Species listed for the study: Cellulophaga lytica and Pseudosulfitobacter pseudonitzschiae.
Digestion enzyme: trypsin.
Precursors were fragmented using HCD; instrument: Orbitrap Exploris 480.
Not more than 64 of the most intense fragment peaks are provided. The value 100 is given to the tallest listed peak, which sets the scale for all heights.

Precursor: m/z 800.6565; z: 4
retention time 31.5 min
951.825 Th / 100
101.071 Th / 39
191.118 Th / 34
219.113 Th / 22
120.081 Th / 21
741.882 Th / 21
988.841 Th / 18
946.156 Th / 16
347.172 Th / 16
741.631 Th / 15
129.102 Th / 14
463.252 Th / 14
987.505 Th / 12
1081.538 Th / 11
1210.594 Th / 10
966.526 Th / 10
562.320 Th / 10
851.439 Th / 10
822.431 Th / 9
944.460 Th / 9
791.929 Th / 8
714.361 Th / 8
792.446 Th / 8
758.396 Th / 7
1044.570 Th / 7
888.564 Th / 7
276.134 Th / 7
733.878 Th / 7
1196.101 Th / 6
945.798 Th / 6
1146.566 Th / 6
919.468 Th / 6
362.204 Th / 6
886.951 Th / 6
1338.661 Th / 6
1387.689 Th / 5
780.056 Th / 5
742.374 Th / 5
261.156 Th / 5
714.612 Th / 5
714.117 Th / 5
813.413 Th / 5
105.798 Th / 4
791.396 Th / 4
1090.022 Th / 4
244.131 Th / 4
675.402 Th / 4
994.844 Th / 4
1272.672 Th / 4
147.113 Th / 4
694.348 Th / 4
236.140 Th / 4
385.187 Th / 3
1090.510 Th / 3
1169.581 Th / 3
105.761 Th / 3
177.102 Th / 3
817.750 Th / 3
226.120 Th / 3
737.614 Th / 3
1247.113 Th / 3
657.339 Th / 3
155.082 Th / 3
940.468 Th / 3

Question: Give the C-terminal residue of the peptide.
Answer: It is lysine (K).

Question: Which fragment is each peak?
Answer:
- y1, 147.11
- y2, 261.16
- y3, 362.20
- y4, 463.25
- y5, 562.32
- y6, 675.40
- y9, 966.53
- y11, 1210.59
- y12, 1338.66
- y13^2+, 733.88
- y14^2+, 791.40
- y21^2+, 1169.58
- y21^3+, 780.06
- y22^3+, 817.75
- y23^3+, 851.44
- y26^4+, 714.12
- b2, 219.11
- b3, 347.17
- b9, 919.47
- y1-18, 129.10
- y2-17, 244.13
- a2, 191.12
- internal-PG, 155.08
- internal-QP, 226.12
- internal-FQ, 276.13
- imm(Q), 101.07
- imm(F), 120.08

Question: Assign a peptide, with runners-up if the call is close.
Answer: AFQPGFTLGERAETIDKQEDGSFIVTTNK (confident, 99%)